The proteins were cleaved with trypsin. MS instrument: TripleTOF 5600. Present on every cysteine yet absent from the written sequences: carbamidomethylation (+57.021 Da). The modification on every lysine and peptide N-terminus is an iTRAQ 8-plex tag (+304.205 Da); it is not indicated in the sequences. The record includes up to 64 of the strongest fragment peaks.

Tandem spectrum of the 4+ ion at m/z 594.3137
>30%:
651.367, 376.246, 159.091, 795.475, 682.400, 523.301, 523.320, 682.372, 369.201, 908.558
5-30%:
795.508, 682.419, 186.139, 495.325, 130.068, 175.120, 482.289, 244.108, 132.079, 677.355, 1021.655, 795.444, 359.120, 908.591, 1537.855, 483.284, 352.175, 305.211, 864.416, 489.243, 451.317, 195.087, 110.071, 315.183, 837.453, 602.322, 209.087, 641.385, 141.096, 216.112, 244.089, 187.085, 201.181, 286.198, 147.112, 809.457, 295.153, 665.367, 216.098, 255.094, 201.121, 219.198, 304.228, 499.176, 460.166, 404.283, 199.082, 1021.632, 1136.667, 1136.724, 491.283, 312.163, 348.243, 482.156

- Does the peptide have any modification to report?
  No.

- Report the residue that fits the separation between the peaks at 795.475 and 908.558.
  A residue mass of 113.084, that of leucine or isoleucine (L/I), matches the observed gap of 113.083.

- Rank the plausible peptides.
    AFAGWGTNEDLIISILGHR: 0.99

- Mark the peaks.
  b4 (651.367), b1 (376.246), W immonium (159.091), y7 (795.475), y6 (682.400), b2 (523.320), y3 (369.201), y8 (908.558), a2 (495.325), y1 (175.120), y4 (482.289), int. GW (244.108), y9 (1021.655), int. NED (359.120), y14 (1537.855), y3-17 (352.175), intact tag (305.211), int. GH (195.087), H immonium (110.071), b5 (837.453), int. GW-28 (216.112), a5 (809.457), y2-17 (295.153), y6-17 (665.367), int. TN (216.098), int. TNED (460.166), y10 (1136.667)